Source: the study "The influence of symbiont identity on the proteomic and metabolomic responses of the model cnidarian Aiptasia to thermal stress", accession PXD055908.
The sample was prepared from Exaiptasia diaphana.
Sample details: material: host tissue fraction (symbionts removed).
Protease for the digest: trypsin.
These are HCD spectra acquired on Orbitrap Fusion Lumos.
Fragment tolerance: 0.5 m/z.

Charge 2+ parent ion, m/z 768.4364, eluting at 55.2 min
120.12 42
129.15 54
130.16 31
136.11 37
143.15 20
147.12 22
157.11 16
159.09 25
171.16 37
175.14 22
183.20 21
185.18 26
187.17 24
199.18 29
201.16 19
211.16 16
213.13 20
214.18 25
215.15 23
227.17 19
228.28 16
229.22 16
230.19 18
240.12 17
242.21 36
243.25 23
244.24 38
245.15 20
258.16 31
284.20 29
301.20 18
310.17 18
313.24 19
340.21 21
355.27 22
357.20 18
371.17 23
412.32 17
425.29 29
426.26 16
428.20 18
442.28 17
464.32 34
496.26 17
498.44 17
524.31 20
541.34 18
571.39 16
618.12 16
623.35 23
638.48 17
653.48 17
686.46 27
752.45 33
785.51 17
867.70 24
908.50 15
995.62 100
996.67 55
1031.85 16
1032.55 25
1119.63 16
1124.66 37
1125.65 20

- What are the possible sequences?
  VAIQEPLVDVVEPK (confidence 0.99)

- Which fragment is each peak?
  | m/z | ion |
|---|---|
| 129.15 | y1-H2O |
| 143.15 | a2 |
| 147.12 | y1 |
| 171.16 | b2 |
| 227.17 | y2-NH3 |
| 244.24 | y2 |
| 284.20 | b3 |
| 355.27 | y3-H2O |
| 412.32 | b4 |
| 498.44 | y9^2+ |
| 524.31 | b5-NH3 |
| 541.34 | b5 |
| 571.39 | y5 |
| 638.48 | b6 |
| 686.46 | y6 |
| 785.51 | y7 |
| 995.62 | y9 |
| 996.67 | y9 isotope |
| 1124.66 | y10 |
| 1125.65 | y10 isotope |

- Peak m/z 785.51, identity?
  m/z 785.51 = y7; the last 7 residues (VDVVEPK), charge 1+.

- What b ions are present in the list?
  b2, b3, b4, b5 and b6.

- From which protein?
  type I protein arginine methyltransferase (A0A913WZ80), residues 247 to 260.

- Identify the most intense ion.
  The peak at m/z 995.62 comes from y9, that is, the last 9 residues (PLVDVVEPK), charge 1+.